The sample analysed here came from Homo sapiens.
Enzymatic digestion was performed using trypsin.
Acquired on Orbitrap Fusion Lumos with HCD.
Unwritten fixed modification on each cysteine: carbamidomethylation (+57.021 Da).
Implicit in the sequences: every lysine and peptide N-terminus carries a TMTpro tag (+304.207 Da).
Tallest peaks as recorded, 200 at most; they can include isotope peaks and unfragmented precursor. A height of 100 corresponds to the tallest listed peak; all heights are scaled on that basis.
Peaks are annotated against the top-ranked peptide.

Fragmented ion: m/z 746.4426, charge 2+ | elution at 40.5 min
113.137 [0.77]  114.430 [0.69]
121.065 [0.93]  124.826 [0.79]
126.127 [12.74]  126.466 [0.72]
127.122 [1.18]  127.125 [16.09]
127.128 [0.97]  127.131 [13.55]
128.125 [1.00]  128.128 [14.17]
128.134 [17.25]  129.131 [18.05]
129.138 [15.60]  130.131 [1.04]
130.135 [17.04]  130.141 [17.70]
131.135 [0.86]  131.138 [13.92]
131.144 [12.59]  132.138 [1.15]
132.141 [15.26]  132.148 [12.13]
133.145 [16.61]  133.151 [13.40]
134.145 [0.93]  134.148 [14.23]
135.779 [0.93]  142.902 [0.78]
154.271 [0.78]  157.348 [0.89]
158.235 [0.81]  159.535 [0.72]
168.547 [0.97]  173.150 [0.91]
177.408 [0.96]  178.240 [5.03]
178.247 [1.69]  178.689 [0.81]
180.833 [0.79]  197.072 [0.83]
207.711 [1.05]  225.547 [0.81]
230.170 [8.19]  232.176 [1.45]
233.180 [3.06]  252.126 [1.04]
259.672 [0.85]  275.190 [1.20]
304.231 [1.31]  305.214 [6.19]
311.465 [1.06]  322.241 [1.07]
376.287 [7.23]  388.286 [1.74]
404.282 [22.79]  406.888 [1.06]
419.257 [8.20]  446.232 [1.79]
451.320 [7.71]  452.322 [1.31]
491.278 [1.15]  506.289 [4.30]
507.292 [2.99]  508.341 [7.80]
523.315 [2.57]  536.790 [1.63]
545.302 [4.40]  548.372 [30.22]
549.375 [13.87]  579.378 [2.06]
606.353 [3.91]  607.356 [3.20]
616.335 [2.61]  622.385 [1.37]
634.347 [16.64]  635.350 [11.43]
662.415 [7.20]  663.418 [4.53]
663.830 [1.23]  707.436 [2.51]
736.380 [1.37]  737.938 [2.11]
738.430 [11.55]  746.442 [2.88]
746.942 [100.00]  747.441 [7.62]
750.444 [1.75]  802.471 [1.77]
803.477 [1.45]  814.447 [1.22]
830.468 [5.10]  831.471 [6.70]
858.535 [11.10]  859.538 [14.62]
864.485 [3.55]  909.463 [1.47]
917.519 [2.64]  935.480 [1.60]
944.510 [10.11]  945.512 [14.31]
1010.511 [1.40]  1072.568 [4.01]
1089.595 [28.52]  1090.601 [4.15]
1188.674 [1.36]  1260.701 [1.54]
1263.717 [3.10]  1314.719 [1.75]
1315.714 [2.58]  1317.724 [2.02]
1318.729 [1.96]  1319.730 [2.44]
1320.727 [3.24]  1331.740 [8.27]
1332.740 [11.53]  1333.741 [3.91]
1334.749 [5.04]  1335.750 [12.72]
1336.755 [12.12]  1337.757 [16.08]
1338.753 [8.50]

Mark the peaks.
y1: 451.320
y2: 548.372
y3: 662.415
y5: 858.535
b1: 419.257
b2: 506.289
b3: 634.347
b5: 830.468
b6: 944.510
b3-H2O: 616.335
a3: 606.353
a5: 802.471
prec 2+: 746.442
intact tag: 305.214
reporter ion: 126.127
reporter ion: 127.122
reporter ion: 127.125
reporter ion: 127.128
reporter ion: 127.131
reporter ion: 128.125
reporter ion: 128.128
reporter ion: 128.134
reporter ion: 129.131
reporter ion: 129.138
reporter ion: 130.131
reporter ion: 130.135
reporter ion: 130.141
reporter ion: 131.135
reporter ion: 131.138
reporter ion: 131.144
reporter ion: 132.138
reporter ion: 132.141
reporter ion: 132.148
reporter ion: 133.145
reporter ion: 133.151
reporter ion: 134.145
reporter ion: 134.148
y1 isotope: 452.322
b2 isotope: 507.292
y2 isotope: 549.375
a3 isotope: 607.356
b3 isotope: 635.350
y3 isotope: 663.418
a5 isotope: 803.477

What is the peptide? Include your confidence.
NSQPVNPK, 0.99

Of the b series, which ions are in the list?
b1, b2, b3, b5 and b6.

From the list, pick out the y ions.
y1, y2, y3 and y5.

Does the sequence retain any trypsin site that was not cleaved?
No missed sites.

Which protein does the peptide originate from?
GPI inositol-deacylase (PGAP1, Q75T13), residues 775 to 782.